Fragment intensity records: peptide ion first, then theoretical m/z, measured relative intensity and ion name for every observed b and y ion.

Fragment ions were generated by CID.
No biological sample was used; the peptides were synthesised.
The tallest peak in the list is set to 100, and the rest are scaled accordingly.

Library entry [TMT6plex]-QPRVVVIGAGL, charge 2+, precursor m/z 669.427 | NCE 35
- 260.160|1 y3
- 317.182|3 y4
- 358.229|21 b1
- 405.263|10 b5^2
- 430.266|6 y5
- 455.282|25 b2
- 511.340|37 b7^2
- 529.334|2 y6
- 539.850|46 b8^2
- 575.369|100 b9^2
- 603.880|84 b10^2
- 611.383|3 b3
- 710.451|2 b4
- 809.519|8 b5
- 908.588|23 b6
- 980.625|46 y10
- 1021.672|21 b7
- 1078.693|11 b8
- 1149.731|7 b9
- 1206.752|3 b10

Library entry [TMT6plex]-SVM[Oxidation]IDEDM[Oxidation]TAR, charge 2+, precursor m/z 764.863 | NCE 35
- 494.239|100 y4
- 738.309|100 y6
- 791.417|100 b5
- 1035.487|100 b7

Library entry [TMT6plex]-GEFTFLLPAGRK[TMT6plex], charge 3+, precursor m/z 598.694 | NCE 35
- 287.192|6 b1
- 376.276|38 y1
- 379.248|38 y5^2
- 416.234|18 b2
- 435.790|18 y6^2
- 492.332|9 y7^2
- 532.377|9 y2
- 563.303|9 b3
- 565.866|15 y8^2
- 616.390|9 y9^2
- 660.435|6 y4
- 664.350|24 b4
- 689.924|44 y10^2
- 709.903|29 b11^2
- 754.445|12 y11^2
- 757.488|91 y5
- 811.419|100 b5
- 870.572|18 y6
- 924.503|62 b6
- 983.656|6 y7
- 1037.587|35 b7
- 1130.725|3 y8

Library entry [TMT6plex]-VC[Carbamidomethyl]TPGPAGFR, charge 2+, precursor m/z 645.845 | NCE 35
- 322.187|1 y2
- 329.239|40 b1
- 379.209|6 y3
- 450.246|2 y4
- 481.729|3 y9^2
- 489.269|43 b2
- 547.299|16 y5
- 590.317|64 b3
- 604.320|11 y6
- 687.370|3 b4
- 701.373|100 y7
- 744.391|39 b5
- 802.421|30 y8
- 841.444|2 b6
- 912.481|42 b7
- 962.451|98 y9
- 969.503|29 b8
- 1116.571|31 b9

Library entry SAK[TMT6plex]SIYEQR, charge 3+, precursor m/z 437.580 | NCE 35
- 159.076|2 b2
- 175.119|4 y1
- 258.671|5 b3^2
- 298.145|5 y4^2
- 302.187|3 b4^2
- 303.178|6 y2
- 354.687|2 y5^2
- 358.729|52 b5^2
- 398.203|5 y6^2
- 504.782|3 b7^2
- 516.334|17 b3
- 568.811|3 b8^2
- 576.832|13 y7^2
- 595.283|100 y4
- 603.366|4 b4
- 708.367|3 y5
- 716.450|2 b5
- 795.400|2 y6

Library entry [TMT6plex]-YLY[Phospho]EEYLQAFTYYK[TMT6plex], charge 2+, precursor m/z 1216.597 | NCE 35
- 376.276|27 y1
- 393.234|15 b1
- 506.318|19 b2
- 539.339|38 y2
- 631.853|2 y8^2
- 702.402|37 y3
- 713.384|2 y9^2
- 749.347|19 b3
- 777.906|2 y10^2
- 803.450|64 y4
- 842.427|8 y11^2
- 878.390|30 b4
- 950.518|75 y5
- 963.942|7 y12^2
- 1007.432|54 b5
- 1020.484|13 y13^2
- 1021.556|87 y6
- 1149.614|95 y7
- 1170.496|100 b6
- 1262.698|52 y8
- 1283.580|72 b7
- 1411.638|79 b8
- 1425.762|47 y9
- 1482.676|44 b9
- 1554.804|19 y10
- 1629.744|24 b10
- 1683.847|14 y11
- 1730.792|3 b11
- 1893.855|3 b12
- 1926.876|8 y12